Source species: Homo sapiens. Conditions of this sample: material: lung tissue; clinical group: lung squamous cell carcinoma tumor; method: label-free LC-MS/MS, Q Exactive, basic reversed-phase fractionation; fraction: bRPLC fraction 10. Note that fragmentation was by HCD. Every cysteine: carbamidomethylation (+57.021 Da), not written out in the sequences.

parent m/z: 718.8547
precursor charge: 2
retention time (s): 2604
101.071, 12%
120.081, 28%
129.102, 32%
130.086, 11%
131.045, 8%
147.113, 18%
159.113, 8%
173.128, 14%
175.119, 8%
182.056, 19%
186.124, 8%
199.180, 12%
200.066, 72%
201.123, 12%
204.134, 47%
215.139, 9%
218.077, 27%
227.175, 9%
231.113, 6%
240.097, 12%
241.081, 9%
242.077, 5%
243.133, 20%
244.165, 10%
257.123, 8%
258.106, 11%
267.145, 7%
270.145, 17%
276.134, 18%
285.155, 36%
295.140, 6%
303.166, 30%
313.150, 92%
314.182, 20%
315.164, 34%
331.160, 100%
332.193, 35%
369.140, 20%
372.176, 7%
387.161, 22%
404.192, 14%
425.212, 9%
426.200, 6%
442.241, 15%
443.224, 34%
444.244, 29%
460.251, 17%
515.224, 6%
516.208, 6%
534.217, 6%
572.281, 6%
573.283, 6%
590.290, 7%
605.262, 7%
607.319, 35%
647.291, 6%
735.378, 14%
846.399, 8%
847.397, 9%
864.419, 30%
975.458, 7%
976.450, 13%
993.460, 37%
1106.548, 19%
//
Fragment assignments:
y1: 147.11
y2: 204.13
y3: 332.19
y4: 460.25
y5: 607.32
y6: 735.38
y7: 864.42
y8: 993.46
y9: 1106.55
b1: 131.05
b2: 218.08
b3: 331.16
b4: 444.24
b5: 573.28
y1-H2O: 129.10
y1-NH3: 130.09
y2-H2O: 186.12
y3-H2O: 314.18
y3-NH3: 315.16
y4-H2O: 442.24
y4-NH3: 443.22
y5-NH3: 590.29
y7-NH3: 847.40
y8-H2O: 975.46
b2-H2O: 200.07
b3-H2O: 313.15
a3: 303.17
internal-SL-CO: 173.13
internal-LL-CO: 199.18
internal-SL: 201.12
internal-LE-CO: 215.14
internal-LL: 227.18
internal-EQ-H2O: 240.10
internal-LE: 243.13
internal-QQ: 257.12
internal-EQ: 258.11
internal-QF: 276.13
internal-LEE: 372.18
internal-QFQ: 404.19
internal-EEQF: 534.22
immonium Q: 101.07
immonium F: 120.08
Plausible peptides:
1. (+43.01)-SSLLEEQFQQGK (0.99)
Modified residues: carbamylation on the N-terminus; Molecular formula: C61H97N17O23; Precursor error: +0.4 ppm; Share of listed intensity explained: 80%; Protein: Small ribosomal subunit protein eS8 (RPS8, P62241); Measured neutral mass: 1435.695 Da; Stretches of unproven order: none